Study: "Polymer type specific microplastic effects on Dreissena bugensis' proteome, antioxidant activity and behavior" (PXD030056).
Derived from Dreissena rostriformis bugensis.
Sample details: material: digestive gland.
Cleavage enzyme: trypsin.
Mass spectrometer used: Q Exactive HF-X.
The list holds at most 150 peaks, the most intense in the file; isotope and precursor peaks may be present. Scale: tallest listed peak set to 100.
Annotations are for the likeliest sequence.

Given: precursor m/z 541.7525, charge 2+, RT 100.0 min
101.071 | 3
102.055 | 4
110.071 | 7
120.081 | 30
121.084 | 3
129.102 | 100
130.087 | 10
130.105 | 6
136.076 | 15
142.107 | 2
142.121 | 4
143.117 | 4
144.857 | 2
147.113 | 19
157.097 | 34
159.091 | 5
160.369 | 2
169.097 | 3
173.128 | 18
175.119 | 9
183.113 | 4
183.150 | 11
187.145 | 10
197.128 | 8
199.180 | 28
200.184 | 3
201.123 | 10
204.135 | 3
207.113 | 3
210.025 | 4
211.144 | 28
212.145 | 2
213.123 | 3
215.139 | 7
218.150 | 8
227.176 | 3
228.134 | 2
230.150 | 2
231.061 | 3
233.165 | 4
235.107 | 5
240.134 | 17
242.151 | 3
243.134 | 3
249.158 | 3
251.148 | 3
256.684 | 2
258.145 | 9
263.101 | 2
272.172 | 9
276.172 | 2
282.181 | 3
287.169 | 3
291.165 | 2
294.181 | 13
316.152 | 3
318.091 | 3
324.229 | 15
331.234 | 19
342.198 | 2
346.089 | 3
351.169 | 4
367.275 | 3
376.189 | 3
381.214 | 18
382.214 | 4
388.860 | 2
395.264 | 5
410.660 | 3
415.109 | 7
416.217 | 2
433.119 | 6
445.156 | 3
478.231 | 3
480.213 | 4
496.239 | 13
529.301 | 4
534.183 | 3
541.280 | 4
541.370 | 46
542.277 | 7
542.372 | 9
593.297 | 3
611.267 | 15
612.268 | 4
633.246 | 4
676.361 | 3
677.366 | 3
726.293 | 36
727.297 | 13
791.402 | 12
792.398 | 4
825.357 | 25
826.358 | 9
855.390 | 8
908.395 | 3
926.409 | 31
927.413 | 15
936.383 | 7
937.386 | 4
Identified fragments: 147.113: y1+ | 294.181: y2+ | 381.214: y3+ | 496.239: y4+ | 611.267: y5+ | 726.293: y6+ | 825.357: y7+ | 926.409: y8+ | 157.097: b1+ | 258.145: b2+ | 130.087: y1-NH3+ | 276.172: y2-H2O+ | 478.231: y4-H2O+ | 908.395: y8-H2O+ | 240.134: b2-H2O+ | 129.102: a1+ | 230.150: a2+ | 173.128: int TV-CO | 183.113: int TV-H2O | 201.123: int TV | 207.113: int SF-CO | 231.061: int DD | 235.107: int SF | 316.152: int TVD | 318.091: int DDS | 346.089: int DDD | 433.119: int DDDS | 445.156: int VDDD | 120.081: F immonium | 121.084: F immonium iso1 | 130.105: a1+ iso1 | 382.214: y3+ iso1 | 612.268: y5+ iso1 | 727.297: y6+ iso1 | 826.358: y7+ iso1 | 927.413: y8+ iso1
Putative IDs: {"[Carbamyl]-ITVDDDSFK": "high"}
Modifications: carbamylation on the N-terminus; Explained intensity: 55%; Cleavages seen: 8 of 8; Observed mass: 1081.490 Da